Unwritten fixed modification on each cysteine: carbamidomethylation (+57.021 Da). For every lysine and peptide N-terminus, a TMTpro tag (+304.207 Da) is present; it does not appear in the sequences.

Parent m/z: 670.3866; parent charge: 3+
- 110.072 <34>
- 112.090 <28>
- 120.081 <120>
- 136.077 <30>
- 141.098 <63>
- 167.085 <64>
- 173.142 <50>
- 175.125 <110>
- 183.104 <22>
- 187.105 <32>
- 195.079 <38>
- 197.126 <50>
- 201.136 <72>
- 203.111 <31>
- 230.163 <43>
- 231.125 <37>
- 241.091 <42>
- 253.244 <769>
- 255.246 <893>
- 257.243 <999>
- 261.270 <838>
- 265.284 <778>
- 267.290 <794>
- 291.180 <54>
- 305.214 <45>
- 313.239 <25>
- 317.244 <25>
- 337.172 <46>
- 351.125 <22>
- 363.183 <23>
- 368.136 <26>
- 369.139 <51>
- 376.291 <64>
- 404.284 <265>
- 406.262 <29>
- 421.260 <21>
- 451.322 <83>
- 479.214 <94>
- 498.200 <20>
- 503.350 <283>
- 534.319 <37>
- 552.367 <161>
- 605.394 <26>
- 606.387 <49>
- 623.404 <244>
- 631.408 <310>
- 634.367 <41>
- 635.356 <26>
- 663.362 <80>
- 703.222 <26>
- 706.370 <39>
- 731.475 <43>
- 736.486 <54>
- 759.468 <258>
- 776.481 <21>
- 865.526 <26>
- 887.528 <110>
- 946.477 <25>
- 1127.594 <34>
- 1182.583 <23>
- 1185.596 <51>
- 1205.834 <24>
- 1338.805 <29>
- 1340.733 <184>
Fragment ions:
451.32,y1 +K
552.37,y2 +T
623.40,y3 +A
736.49,y4 +I
865.53,y5 +E
404.28,b1 +V
503.35,b2 +V
631.41,b3 +Q
759.47,b4 +Q
887.53,b5 +Q
605.39,y3-H2O
1127.59,b7-NH3
376.29,a1
731.48,a4
305.21,intact tag
Leading candidate: VVQQQQEEIATK 99%
Modifications: only the fixed ones; Formula: C75[13C]14H151N19[15N]4O28; Calculated mass: 2008.1450 Da; Precursor mass error: -3.5 ppm; Explained intensity: 22%; Observed mass: 2008.138 Da; Order not fixed by the main ion series: Q6-E7

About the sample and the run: Sample species: Cricetulus griseus. Recorded for this sample: run type: fraction series; strain: CHO-K1 GS; material: cells; extract: tryptic peptides, high pH reversed-phase fraction; fraction: fraction 2. The digestion used trypsin. The instrument used was timsTOF Pro.